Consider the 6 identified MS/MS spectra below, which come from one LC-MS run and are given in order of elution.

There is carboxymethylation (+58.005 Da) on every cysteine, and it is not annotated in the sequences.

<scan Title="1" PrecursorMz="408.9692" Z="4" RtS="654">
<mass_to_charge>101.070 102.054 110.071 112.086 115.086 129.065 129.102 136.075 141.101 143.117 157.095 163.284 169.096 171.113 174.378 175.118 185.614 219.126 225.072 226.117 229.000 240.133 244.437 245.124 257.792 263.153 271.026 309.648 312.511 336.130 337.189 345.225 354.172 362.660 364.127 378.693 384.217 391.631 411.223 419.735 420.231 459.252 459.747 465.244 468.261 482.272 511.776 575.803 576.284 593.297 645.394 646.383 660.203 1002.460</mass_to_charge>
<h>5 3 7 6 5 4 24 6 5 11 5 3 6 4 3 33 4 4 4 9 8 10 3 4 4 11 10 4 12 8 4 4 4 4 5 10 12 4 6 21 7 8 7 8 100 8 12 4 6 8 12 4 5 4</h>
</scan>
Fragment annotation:
468.261	y8^2+
175.118	y1
419.735	y7^2+
511.776	y9^2+
312.511	y8^3+
384.217	y6^2+
263.153	y4^2+
240.133	b2-H2O
226.117	int. PQ
482.272	int. KPQQ
465.244	b4-H2O
593.297	b5-H2O
459.747	y8-NH3^2+
110.071	Imm-H
169.096	b3-H2O^2+
112.086	Imm-R-NH3
411.223	y7-NH3^2+
101.070	Imm-Q
575.803	y10^2+
337.189	b3-H2O
102.054	a1
Proposed peptide: EKPQQSPAIEHGRR, 99%
Taxon: Homo sapiens

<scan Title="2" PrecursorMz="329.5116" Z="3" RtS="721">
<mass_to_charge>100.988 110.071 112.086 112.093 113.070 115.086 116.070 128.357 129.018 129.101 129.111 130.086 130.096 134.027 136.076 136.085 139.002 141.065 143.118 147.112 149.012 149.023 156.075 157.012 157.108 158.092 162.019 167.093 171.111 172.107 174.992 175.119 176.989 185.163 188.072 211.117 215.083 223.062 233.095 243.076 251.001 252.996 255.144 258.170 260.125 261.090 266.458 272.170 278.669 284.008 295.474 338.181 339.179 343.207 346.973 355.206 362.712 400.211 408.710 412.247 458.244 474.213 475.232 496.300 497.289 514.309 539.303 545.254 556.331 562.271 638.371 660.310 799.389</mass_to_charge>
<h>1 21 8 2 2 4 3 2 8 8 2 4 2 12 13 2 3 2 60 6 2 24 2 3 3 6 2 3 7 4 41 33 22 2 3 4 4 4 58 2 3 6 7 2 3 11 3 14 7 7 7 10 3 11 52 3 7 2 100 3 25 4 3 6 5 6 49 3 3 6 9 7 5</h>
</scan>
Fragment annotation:
408.710	y7^2+
143.118	a2
233.095	int. VC-CO
539.303	y5-NH3
175.119	y1
458.244	y8^2+
272.170	y2
261.090	int. VC
343.207	y3
638.371	y6-NH3
112.086	Imm-R-NH3
255.144	y2-NH3
171.111	b2
278.669	y5^2+
158.092	y1-NH3
799.389	y7-NH3
474.213	int. CVGR
172.107	y3^2+
556.331	y5
157.108	y1-H2O
Proposed peptide: AVCVGRAPR, 99%
Taxon: Homo sapiens

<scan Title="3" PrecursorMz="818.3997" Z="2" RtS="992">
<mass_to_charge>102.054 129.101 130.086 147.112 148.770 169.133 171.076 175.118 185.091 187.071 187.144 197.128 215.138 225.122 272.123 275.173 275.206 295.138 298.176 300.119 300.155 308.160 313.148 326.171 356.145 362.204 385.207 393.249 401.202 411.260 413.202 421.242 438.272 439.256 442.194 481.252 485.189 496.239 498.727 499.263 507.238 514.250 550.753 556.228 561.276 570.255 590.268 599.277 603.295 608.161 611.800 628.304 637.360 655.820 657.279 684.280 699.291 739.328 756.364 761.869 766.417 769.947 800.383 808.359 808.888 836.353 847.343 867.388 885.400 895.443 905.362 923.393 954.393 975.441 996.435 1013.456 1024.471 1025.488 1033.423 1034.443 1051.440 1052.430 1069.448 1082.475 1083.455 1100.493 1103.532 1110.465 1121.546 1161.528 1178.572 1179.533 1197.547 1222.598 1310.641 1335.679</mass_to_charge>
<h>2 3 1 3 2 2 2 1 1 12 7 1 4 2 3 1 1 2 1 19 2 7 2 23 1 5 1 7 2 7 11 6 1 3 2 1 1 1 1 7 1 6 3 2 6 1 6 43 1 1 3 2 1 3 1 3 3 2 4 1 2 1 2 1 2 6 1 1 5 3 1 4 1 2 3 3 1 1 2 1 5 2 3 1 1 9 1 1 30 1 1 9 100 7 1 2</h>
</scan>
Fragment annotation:
1197.547	y10
599.277	y10^2+
326.171	b3
1179.533	y10-H2O
1100.493	y9
411.260	a4
308.160	b3-H2O
187.144	int. IT-CO
499.263	y4
421.242	b4-H2O
590.268	y10-H2O^2+
885.400	y7
362.204	y3
215.138	int. IT
756.364	y6
1013.456	y8
699.291	int. PSQEQE
655.820	y11^2+
550.753	y9^2+
996.435	y8-NH3
129.101	y1-H2O
439.256	b4
147.112	y1
102.054	Imm-E
628.304	y5
739.328	y6-NH3
295.138	int. PSQ-H2O
313.148	int. PSQ
225.122	b2
442.194	int. PSQE
507.238	y8^2+
298.176	a3
498.727	y8-NH3^2+
867.388	y7-H2O
570.255	int. PSQEQ
185.091	int. PS
130.086	y1-NH3
197.128	a2
275.173	y2
1083.455	y9-NH3
1310.641	y11
1082.475	y9-H2O
481.252	y4-H2O
Proposed peptide: (-17.03)-QITIPSQEQEHSQK, 99%
Taxon: Homo sapiens

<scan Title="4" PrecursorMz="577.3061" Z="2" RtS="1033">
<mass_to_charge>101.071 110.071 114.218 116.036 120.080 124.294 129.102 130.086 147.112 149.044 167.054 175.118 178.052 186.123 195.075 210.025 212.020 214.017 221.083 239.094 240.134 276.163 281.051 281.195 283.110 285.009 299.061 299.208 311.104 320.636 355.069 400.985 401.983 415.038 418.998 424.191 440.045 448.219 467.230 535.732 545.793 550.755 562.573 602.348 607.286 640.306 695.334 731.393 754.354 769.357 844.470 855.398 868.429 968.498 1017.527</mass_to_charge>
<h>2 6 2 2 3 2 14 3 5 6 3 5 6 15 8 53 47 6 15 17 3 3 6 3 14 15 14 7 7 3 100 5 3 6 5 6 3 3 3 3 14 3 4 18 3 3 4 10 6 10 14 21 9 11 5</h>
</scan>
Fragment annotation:
855.398	y7
186.123	b2
968.498	y8
299.208	b3
754.354	y6
175.118	y1
120.080	Imm-F
607.286	y5
281.195	b3-H2O
Proposed peptide: GKITFCTGIR, 90%
Taxon: Homo sapiens

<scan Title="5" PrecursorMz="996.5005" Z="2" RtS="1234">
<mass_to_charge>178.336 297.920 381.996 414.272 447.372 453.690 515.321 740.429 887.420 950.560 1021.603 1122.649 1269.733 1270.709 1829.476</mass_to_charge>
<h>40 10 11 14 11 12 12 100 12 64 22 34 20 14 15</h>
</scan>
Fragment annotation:
740.429	y8
950.560	y10
1122.649	y12
1021.603	y11
1269.733	y13
414.272	y4
515.321	y5
Proposed peptide: TAGAM(+15.99)M(+15.99)QFTAPIPGATGPIK, 90%
Taxon: Homo sapiens

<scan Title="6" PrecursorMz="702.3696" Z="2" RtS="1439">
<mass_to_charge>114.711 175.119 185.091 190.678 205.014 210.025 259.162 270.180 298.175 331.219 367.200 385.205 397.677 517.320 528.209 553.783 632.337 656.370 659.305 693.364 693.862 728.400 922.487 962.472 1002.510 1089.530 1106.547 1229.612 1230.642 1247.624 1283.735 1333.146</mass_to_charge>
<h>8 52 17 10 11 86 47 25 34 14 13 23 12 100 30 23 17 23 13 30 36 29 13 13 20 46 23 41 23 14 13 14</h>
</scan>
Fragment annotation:
517.320	y4
175.119	y1
1089.530	y9-NH3
1229.612	b11
693.862	parent-NH3^2+
298.175	b3
693.364	parent-H2O^2+
528.209	b5-H2O
728.400	y6-NH3
270.180	a3
553.783	y9^2+
1106.547	y9
385.205	b4
1002.510	y8-NH3
632.337	y5
185.091	b2
331.219	y2
367.200	b4-H2O
659.305	b6
Proposed peptide: (+42.01)-AALSCLLDSVRR, 99%
Taxon: Homo sapiens

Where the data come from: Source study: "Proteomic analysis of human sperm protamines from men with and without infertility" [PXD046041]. Organism: Homo sapiens. The study assesses protamine isoforms and post-translational modifications in human sperm to find how they differ in infertile men with reduced sperm motility or low sperm count. Sperm from fertile normozoospermic men, infertile asthenozoospermic men and infertile oligoasthenoteratozoospermic men were analysed by top-down and bottom-up LC-MS. These bottom-up runs digest gel-isolated protamine bands with trypsin, chymotrypsin or elastase. The sample: material: sperm; extract: acid-extracted protamines, gel bands of protamine 1 and 2. Cleavage enzyme: trypsin. Spectra were acquired on Orbitrap Fusion Lumos.